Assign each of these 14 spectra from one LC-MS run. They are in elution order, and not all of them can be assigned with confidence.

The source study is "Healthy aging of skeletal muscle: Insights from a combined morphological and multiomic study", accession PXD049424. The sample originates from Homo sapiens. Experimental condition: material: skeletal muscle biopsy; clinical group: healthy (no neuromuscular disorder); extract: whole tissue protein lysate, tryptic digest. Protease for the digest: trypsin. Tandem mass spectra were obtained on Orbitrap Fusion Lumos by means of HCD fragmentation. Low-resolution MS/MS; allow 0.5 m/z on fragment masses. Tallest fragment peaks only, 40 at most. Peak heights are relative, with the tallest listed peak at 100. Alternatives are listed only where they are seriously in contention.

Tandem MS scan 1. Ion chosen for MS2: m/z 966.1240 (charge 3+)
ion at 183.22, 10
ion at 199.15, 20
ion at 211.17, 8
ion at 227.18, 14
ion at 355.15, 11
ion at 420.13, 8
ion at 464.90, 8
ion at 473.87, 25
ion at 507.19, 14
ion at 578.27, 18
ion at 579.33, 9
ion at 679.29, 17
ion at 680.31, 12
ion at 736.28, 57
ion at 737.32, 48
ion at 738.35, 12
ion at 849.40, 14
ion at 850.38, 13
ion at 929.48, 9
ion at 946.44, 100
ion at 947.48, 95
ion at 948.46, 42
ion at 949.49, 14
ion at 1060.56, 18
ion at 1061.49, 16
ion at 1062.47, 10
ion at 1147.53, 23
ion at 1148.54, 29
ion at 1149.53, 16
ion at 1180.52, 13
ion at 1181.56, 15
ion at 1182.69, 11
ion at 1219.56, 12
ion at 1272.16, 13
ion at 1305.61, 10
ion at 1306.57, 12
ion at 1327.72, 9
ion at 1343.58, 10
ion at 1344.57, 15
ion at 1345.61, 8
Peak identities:
* 199.15 = a2
* 227.18 = b2
* 355.15 = b3
* 420.13 = y4
* 473.87 = y10 2+
* 507.19 = y5
* 578.27 = y6
* 679.29 = y7
* 736.28 = y8
* 849.40 = y9
* 929.48 = y10-NH3
* 946.44 = y10
* 1060.56 = y11
* 1147.53 = y12
* 1180.52 = b11
* 1305.61 = y14
* 1343.58 = b12
Top candidate: ILQTDLSHSGQYSC[Carbamidomethyl]SASNPLGTASSSAR isolated at M+1
Match confidence: strong, 85%
Not ruled out: something else - very weak, 15%
PTMs: carbamidomethylation on C14; Share of listed intensity explained: 47%; Neutral mass: 2895.350 Da (M+1 peak)

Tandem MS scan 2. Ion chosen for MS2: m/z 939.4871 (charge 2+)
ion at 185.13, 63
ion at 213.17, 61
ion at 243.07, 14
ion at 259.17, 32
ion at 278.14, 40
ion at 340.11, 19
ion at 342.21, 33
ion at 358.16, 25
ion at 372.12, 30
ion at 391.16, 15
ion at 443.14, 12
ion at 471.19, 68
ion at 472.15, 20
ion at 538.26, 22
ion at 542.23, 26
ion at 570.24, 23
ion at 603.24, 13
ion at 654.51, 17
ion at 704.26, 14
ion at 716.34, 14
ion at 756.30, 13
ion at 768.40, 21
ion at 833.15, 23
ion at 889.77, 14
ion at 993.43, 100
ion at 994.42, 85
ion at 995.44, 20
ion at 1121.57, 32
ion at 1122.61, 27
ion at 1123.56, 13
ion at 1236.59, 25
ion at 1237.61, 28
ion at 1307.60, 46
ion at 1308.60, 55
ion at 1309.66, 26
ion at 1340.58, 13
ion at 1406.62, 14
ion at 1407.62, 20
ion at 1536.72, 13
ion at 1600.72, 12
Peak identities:
* 185.13 = a2
* 213.17 = b2
* 278.14 = y2
* 342.21 = b3
* 391.16 = y3
* 443.14 = a4
* 471.19 = b4
* 472.15 = b4 M+1
* 538.26 = y4
* 542.23 = a5
* 570.24 = b5
* 704.26 = y12 2+
* 756.30 = b7
* 768.40 = y6
* 994.42 = y8
* 995.44 = y8 M+1
* 1237.61 = y10
* 1308.60 = y11
* 1309.66 = y11 M+1
* 1340.58 = b12
* 1407.62 = y12
* 1536.72 = y13
* 1600.72 = b14
Top candidate: VLEEVADKPQ[Deamidated]TEFLMK
Match confidence: strong, 90%
PTMs: deamidation on Q10; Share of listed intensity explained: 61%; Neutral mass: 1876.960 Da

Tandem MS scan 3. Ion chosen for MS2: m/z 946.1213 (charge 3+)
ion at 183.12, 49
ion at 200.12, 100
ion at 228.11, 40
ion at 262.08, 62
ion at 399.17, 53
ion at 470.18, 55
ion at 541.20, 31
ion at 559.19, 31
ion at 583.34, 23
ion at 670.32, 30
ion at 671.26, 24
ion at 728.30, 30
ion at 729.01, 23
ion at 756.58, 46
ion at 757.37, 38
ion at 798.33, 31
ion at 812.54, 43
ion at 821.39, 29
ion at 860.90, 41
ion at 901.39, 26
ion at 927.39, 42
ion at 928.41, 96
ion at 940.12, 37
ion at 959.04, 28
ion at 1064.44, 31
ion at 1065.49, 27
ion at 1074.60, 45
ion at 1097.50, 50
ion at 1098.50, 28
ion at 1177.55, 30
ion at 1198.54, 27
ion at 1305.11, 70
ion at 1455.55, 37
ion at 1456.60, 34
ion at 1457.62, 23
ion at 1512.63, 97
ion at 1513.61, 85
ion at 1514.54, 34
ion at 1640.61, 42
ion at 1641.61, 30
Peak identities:
* 200.12 = a2
* 228.11 = b2
* 262.08 = y2
* 399.17 = y3
* 470.18 = y4
* 559.19 = b5-NH3
* 583.34 = y5
* 670.32 = y6
* 728.30 = y13 2+
* 756.58 = y14 2+
* 798.33 = y7
* 860.90 = b15-H2O 2+
* 901.39 = b8-H2O
* 959.04 = y17 2+
* 1064.44 = b9-H2O
* 1097.50 = y10
* 1098.50 = y10 M+1
* 1177.55 = b10-H2O
* 1198.54 = y11
* 1305.11 = y23 2+
* 1455.55 = y13
* 1456.60 = y13 M+1
* 1512.63 = y14
* 1513.61 = y14 M+1
* 1640.61 = y15
* 1641.61 = y15 M+1
Top candidate: QVFNSLTEYIQGPC[Carbamidomethyl]TGNQQSLAHSR isolated at M+1
Match confidence: weak, 45%
Not ruled out: QVFNSLTEYIQGPC[Carbamidomethyl]TGNQ[Deamidated]QSLAHSR - very weak, 15%; QVFNSLTEYIQ[Deamidated]GPC[Carbamidomethyl]TGNQQSLAHSR - very weak, 15%; QVFNSLTEYIQGPC[Carbamidomethyl]TGN[Deamidated]QQSLAHSR - very weak, 5%; something else - very weak, 20%
Neutral mass: 2835.342 Da (M+1 peak)

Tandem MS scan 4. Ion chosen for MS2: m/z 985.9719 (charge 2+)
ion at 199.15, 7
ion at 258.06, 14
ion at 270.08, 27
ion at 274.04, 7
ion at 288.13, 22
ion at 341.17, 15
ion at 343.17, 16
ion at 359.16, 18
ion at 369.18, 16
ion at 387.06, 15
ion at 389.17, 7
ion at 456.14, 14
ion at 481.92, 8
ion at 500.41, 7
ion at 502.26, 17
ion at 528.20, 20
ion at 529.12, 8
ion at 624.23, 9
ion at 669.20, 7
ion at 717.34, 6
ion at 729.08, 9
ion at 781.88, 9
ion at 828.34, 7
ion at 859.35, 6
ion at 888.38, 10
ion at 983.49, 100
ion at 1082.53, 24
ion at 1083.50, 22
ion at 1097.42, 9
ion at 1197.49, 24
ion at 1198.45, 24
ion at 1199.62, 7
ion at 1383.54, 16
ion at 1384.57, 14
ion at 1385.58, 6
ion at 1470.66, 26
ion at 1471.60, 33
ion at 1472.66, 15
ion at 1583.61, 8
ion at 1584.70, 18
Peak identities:
* 199.15 = b2-H2O
* 270.08 = b3-H2O
* 288.13 = b3
* 343.17 = y3
* 359.16 = a4
* 369.18 = b4-H2O
* 387.06 = b4
* 500.41 = b5
* 528.20 = y6
* 529.12 = y6 M+1
* 888.38 = b8
* 983.49 = y10
* 1082.53 = y11
* 1197.49 = y12
* 1383.54 = y13
* 1384.57 = y13 M+1
* 1470.66 = y14
* 1471.60 = a14
* 1583.61 = y15
Top candidate: ESAVLSWDVPENDGGAPVK isolated at M+1
Match confidence: weak, 40%
Not ruled out: ESAVLSWDVPEN[Deamidated]DGGAPVK - very weak, 5%; something else - weak, 55%
Neutral mass: 1969.929 Da (M+1 peak)

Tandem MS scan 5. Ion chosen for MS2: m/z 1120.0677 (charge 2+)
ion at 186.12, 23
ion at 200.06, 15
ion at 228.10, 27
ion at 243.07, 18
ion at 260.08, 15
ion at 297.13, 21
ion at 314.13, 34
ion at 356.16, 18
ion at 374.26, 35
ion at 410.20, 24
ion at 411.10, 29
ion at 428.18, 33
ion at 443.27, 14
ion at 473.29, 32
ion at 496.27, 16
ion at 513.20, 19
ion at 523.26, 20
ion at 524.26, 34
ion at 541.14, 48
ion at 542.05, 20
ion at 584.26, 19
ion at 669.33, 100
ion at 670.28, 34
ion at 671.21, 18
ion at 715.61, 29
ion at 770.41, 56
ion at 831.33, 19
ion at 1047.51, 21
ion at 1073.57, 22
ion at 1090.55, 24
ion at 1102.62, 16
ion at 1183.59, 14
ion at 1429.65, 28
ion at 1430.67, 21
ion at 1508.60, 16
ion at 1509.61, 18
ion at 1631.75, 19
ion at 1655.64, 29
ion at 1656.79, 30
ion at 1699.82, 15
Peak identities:
* 186.12 = b2
* 243.07 = y2-NH3
* 260.08 = y2
* 297.13 = b3-NH3
* 314.13 = b3
* 356.16 = y3-H2O
* 374.26 = y3
* 410.20 = b4-H2O
* 411.10 = b4-NH3
* 428.18 = b4
* 473.29 = y4
* 513.20 = a5
* 523.26 = b5-H2O
* 524.26 = b5-NH3
* 541.14 = b5
* 542.05 = b5 M+1
* 669.33 = y6
* 670.28 = y6 M+1
* 770.41 = y7
* 831.33 = b7-NH3
* 1073.57 = y9-NH3
* 1090.55 = y9
Top candidate: NAQNIFC[Carbamidomethyl]DSVYR[Deamidated]TPVVNLK
Match confidence: strong, 90%
PTMs: carbamidomethylation on C7 and citrullination on R12; Share of listed intensity explained: 65%; Neutral mass: 2238.121 Da

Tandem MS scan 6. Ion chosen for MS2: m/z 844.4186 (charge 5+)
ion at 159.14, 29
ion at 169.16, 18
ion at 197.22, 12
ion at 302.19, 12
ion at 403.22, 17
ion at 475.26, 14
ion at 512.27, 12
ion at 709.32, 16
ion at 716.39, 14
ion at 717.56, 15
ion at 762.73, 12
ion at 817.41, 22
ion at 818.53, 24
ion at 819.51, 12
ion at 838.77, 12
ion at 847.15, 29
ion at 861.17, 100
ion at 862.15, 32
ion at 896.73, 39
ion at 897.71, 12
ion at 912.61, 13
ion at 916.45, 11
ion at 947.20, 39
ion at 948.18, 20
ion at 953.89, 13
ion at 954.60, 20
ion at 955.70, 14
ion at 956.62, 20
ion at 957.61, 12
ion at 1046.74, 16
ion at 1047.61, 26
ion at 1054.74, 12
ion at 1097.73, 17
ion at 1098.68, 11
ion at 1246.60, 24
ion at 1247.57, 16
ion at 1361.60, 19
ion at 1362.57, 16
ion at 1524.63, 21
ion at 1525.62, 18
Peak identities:
* 159.14 = imm W
* 512.27 = y4
* 716.39 = y6
* 717.56 = b14 2+
* 817.41 = y7
* 818.53 = b16 2+
* 847.15 = b17 2+
* 861.17 = y16 2+
* 896.73 = y17 2+
* 912.61 = b18 2+
* 916.45 = y8
* 947.20 = b19-H2O 2+
* 953.89 = y18 2+
* 956.62 = b10
* 957.61 = b10 M+1
* 1097.73 = y20 2+
* 1246.60 = y12
* 1247.57 = y12 M+1
* 1361.60 = y13
* 1362.57 = y13 M+1
* 1524.63 = y14
* 1525.62 = y14 M+1
Top candidate: IPGPPGKPVIYNVTSDGMSLTWDAPVYDGGSEVTGFHVEK isolated at M+1
Match confidence: strong, 90%
PTMs: none; Share of listed intensity explained: 64%; Neutral mass: 4217.057 Da (M+1 peak)

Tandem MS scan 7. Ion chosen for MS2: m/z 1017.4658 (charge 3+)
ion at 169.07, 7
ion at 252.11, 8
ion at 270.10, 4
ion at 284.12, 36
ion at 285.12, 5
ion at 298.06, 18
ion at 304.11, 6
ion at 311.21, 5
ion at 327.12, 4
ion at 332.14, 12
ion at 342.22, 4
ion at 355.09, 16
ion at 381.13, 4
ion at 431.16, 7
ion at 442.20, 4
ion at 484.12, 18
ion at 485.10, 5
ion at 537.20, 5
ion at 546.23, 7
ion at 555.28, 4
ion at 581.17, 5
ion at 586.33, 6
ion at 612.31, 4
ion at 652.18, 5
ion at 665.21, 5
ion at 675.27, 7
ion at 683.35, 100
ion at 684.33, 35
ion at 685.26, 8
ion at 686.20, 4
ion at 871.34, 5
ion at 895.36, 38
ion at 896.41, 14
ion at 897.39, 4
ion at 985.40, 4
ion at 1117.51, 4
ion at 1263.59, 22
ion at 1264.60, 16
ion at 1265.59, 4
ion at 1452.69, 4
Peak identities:
* 270.10 = a3
* 298.06 = b3
* 355.09 = b4
* 484.12 = b5
* 485.10 = b5 M+1
* 581.17 = b6
* 586.33 = y5
* 652.18 = b7
* 683.35 = y6
* 684.33 = y6 M+1
* 895.36 = y8
* 896.41 = y8 M+1
* 1263.59 = y12
* 1264.60 = y12 M+1
* 1452.69 = b28 2+
Top candidate: C[Pyro-carbamidomethyl]GPGEPAYVDEPVNMSTPATVPDPPENVK
Match confidence: very weak, 35%
Not ruled out: something else - moderate, 65%
Neutral mass: 3049.376 Da

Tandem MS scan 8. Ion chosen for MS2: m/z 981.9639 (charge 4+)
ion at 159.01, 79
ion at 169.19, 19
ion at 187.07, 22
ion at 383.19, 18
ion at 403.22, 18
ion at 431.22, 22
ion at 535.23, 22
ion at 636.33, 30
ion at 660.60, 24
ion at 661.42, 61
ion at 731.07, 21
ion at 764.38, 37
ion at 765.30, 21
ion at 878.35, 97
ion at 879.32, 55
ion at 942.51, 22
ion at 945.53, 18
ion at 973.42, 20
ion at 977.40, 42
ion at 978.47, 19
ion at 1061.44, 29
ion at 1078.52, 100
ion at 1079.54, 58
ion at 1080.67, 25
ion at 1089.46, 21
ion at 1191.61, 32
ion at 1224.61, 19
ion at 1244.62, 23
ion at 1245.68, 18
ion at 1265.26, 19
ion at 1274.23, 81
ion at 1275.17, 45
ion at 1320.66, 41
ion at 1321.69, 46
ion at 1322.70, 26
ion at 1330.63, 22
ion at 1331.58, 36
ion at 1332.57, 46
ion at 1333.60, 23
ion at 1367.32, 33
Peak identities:
* 159.01 = imm W
* 169.19 = b2
* 383.19 = y7 2+
* 403.22 = a4
* 431.22 = b4
* 535.23 = y5
* 636.33 = y6
* 764.38 = y7
* 765.30 = y7 M+1
* 878.35 = y8
* 879.32 = y8 M+1
* 945.53 = b10
* 1061.44 = y10-NH3 or a12
* 1078.52 = y10
* 1079.54 = y10 M+1
* 1089.46 = b12
* 1191.61 = y11
* 1224.61 = a13
* 1265.26 = b24-H2O 2+
* 1274.23 = b24 2+
* 1367.32 = b25 2+
Top candidate: APVYSGSSPVSGYFVDFREEDAGEWITVNQTTTASR isolated at M+1
Match confidence: very weak, 30%
Not ruled out: APVYSGSSPVSGYFVDFR[Deamidated]EEDAGEWITVNQTTTASR - very weak, 10%; something else - weak, 60%
Neutral mass: 3923.826 Da (M+1 peak)

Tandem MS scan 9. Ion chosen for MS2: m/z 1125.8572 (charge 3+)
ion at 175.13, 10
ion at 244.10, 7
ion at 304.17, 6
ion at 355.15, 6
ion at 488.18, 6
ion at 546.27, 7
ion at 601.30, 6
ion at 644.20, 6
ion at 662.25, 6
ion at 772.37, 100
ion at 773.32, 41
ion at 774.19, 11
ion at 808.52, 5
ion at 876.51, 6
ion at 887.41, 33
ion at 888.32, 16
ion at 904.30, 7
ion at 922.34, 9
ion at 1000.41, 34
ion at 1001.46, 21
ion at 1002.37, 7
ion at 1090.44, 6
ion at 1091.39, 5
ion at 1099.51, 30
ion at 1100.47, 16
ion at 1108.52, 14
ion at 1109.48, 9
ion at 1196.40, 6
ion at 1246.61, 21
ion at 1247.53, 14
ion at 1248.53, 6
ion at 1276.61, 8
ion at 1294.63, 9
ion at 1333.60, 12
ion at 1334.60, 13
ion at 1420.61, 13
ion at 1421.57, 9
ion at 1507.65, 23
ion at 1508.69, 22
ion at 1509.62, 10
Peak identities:
* 175.13 = y1
* 244.10 = b2
* 304.17 = y2
* 355.15 = b3-H2O
* 488.18 = b4
* 546.27 = y4
* 601.30 = b5
* 772.37 = y6
* 773.32 = y6 M+1
* 876.51 = b17-H2O 2+
* 887.41 = y7
* 888.32 = y7 M+1
* 904.30 = b8-H2O
* 922.34 = b8
* 1000.41 = y8
* 1001.46 = y8 M+1
* 1090.44 = b10-H2O
* 1099.51 = y9
* 1100.47 = y9 M+1
* 1108.52 = b10
* 1109.48 = b10 M+1
* 1246.61 = y10
* 1247.53 = y10 M+1
* 1276.61 = b12-H2O
* 1294.63 = b12
* 1333.60 = y11
* 1420.61 = y12
* 1421.57 = y12 M+1
* 1507.65 = y13
* 1508.69 = y13 M+1
Top candidate: DKEDLGTYSVSVSDTDGVSSSFVLDPEELER
Match confidence: very strong, 99%
PTMs: none; Share of listed intensity explained: 88%; Neutral mass: 3374.550 Da

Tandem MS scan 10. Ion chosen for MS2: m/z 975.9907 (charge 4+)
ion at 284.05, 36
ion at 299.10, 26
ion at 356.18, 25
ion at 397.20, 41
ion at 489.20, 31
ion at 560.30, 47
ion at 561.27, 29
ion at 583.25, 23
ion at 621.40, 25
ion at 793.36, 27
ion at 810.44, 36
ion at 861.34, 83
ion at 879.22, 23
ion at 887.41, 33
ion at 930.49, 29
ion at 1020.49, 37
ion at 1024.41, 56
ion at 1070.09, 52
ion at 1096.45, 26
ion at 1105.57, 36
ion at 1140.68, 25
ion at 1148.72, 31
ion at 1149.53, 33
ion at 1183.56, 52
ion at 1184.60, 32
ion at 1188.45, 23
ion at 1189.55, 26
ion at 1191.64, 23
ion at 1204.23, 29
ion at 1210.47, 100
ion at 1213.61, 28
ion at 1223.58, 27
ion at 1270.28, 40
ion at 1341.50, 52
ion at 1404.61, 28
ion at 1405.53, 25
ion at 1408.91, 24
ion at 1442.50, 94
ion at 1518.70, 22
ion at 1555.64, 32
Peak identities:
* 299.10 = b3
* 356.18 = b4
* 489.20 = y3
* 560.30 = y4
* 793.36 = b8-NH3
* 810.44 = b8
* 887.41 = y7
* 1020.49 = y18 2+
* 1105.57 = y20 2+
* 1148.72 = y21 2+
* 1188.45 = y10
* 1191.64 = b22 2+
* 1270.28 = y23 2+
* 1404.61 = y12
* 1405.53 = y12 M+1
* 1408.91 = y25 2+
* 1442.50 = b27 2+
Top candidate: QAVGIQNVSWNYDQSAVVATLHLSEATENNVAWQR isolated at M+2
Match confidence: moderate, 65%
Not ruled out: QAVGIQNVSWNYDQSAVVATLHLSEATEN[Deamidated]NVAWQR isolated at M+1 - very weak, 10%; QAVGIQNVSWNYDQSAVVATLHLSEATENN[Deamidated]VAWQR isolated at M+1 - very weak, 10%
Neutral mass: 3899.934 Da (M+2 peak)

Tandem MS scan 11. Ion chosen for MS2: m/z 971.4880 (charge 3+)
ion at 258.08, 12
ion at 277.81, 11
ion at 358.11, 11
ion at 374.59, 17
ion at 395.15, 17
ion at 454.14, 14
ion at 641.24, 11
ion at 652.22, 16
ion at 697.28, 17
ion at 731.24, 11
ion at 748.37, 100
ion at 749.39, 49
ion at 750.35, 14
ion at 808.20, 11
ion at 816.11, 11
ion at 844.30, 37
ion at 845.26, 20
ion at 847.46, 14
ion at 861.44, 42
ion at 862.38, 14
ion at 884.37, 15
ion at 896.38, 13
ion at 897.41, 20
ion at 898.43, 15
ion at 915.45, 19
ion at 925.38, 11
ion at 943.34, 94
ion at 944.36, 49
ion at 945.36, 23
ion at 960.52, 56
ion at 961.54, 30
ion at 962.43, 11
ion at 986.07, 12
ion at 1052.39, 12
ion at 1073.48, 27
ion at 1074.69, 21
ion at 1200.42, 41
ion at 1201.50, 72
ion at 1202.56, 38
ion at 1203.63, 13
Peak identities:
* 277.81 = y4 2+
* 374.59 = y6 2+
* 697.28 = b6
* 731.24 = y6-NH3
* 748.37 = y6
* 749.39 = y6 M+1
* 844.30 = b7
* 845.26 = b7 M+1
* 847.46 = b15-H2O 2+
* 861.44 = y7
* 862.38 = y7 M+1
* 925.38 = b8-H2O
* 943.34 = b8
* 944.36 = b8 M+1
* 960.52 = y8
* 961.54 = y8 M+1
* 1073.48 = y9
* 1200.42 = b10
* 1201.50 = y10
* 1202.56 = y10 M+1
Top candidate: C[Pyro-carbamidomethyl]LSHTDFVPC[Carbamidomethyl]PVDTVQIVLPPHLER
Match confidence: very weak, 35%
Not ruled out: something else - moderate, 65%
Neutral mass: 2911.442 Da

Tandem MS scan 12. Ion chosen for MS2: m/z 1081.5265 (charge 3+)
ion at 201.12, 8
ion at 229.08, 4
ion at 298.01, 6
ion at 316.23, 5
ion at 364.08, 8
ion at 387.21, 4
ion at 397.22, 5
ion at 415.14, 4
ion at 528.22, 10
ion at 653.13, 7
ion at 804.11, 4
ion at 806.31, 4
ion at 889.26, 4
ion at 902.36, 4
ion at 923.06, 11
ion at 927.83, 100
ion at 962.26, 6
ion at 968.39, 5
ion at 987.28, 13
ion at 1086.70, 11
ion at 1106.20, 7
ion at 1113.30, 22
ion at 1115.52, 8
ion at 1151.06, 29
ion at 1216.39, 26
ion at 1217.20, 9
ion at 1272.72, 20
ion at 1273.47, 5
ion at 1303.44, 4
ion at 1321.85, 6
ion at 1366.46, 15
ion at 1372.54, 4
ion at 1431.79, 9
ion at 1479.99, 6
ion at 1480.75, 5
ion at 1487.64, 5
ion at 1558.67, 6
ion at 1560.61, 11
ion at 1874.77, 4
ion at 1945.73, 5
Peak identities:
* 364.08 = y3
* 968.39 = y8
* 987.28 = y27 3+
* 1086.70 = y19 2+
* 1113.30 = y20-H2O 2+
* 1115.52 = y9
* 1151.06 = y21 2+
* 1216.39 = y22 2+
* 1366.46 = y25 2+
* 1372.54 = y11
* 1431.79 = y26 2+
* 1479.99 = y27 2+
* 1487.64 = y12
* 1558.67 = y13
Top candidate: LGIPMSVLMGAN[Deamidated]IASEVADEKFC[Carbamidomethyl]ETTIGC[Carbamidomethyl]K
Match confidence: very weak, 35%
Not ruled out: LGIPMSVLMGANIASEVADEKFC[Carbamidomethyl]ETTIGC[Carbamidomethyl]K isolated at M+1 - very weak, 35%; something else - very weak, 30%
Neutral mass: 3241.558 Da

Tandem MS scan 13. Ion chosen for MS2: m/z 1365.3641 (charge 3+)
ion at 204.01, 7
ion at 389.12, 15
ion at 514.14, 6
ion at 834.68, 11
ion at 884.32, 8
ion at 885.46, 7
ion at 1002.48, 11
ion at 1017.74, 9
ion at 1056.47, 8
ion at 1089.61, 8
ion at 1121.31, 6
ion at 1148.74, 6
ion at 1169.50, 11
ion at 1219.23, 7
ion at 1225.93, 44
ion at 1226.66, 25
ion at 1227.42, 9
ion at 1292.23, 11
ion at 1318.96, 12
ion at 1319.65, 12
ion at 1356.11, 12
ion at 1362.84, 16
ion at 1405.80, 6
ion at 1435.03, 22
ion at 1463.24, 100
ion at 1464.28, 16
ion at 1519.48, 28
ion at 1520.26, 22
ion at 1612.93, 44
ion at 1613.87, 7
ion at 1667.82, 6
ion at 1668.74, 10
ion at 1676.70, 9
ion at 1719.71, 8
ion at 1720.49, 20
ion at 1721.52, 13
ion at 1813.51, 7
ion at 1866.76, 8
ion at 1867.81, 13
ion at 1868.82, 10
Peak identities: no ion series assigned
Top candidate: unidentified
Neutral mass: 4093.070 Da

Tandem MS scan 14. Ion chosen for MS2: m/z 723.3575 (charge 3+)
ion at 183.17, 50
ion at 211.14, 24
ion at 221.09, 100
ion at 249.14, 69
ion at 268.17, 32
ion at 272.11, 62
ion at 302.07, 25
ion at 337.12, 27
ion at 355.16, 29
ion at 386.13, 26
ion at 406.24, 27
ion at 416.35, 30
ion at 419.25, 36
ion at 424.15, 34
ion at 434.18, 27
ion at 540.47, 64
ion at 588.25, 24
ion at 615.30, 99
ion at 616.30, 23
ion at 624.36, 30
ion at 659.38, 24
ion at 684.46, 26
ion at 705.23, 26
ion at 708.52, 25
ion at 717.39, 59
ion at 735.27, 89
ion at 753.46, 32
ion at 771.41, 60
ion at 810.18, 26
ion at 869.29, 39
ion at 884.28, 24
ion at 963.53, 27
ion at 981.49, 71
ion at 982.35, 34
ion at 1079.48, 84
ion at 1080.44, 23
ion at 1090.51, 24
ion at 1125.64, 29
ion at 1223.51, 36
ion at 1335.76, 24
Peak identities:
* 221.09 = a2
* 249.14 = b2
* 272.11 = y2
* 386.13 = y7-H3PO4 2+
* 406.24 = a5
* 419.25 = y3
* 434.18 = b5
* 540.47 = y9 2+
* 588.25 = b7
* 615.30 = y5
* 616.30 = y5 M+1
* 708.52 = y13-H2O 2+
* 735.27 = b8
* 771.41 = y7-H3PO4
* 869.29 = y7
* 981.49 = y9-H3PO4
* 1079.48 = y9
* 1080.44 = y9 M+1
* 1125.64 = y11-H3PO4
* 1223.51 = y11
* 1335.76 = y13-H3PO4
Top candidate: TFGGAPGFPLGSPLSS[Phospho]PVFPR
Match confidence: very strong, 98%
PTMs: phosphorylation on S16; Share of listed intensity explained: 64%; Neutral mass: 2167.051 Da